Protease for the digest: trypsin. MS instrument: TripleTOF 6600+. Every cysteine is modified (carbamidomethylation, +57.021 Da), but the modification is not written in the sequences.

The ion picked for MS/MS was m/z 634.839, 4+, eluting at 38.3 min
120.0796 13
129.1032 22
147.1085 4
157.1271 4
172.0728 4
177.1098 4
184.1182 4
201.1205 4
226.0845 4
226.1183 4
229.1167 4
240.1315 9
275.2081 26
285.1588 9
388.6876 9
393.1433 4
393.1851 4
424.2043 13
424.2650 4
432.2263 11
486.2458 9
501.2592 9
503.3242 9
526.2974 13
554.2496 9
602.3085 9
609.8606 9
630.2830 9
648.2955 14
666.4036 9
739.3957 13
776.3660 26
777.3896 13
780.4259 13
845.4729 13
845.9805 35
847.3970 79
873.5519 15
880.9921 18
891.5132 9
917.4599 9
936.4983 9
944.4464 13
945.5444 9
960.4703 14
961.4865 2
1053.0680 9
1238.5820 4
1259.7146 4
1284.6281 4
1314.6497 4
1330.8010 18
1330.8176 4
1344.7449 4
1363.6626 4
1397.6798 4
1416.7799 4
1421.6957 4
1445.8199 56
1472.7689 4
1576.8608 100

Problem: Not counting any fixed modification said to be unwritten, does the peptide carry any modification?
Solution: No, nothing to report.

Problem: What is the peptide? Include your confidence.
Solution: FGVQTDQAIMDLTDKVASIVEKK, confident

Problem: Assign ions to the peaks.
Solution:
120.0796  imm. F
129.1032  y1-18
275.2081  y2
285.1588  int. GVQ
432.2263  b4
503.3242  y4
526.2974  y14^3
630.2830  b6-18
648.2955  b6
776.3660  b7
780.4259  y14-17^2
845.4729  y15^2
847.3970  b8
873.5519  y8
880.9921  y16^2
917.4599  b17^2
936.4983  y17-17^2
960.4703  b9
1053.0680  y19^2
1330.8010  y12
1445.8199  y13
1576.8608  y14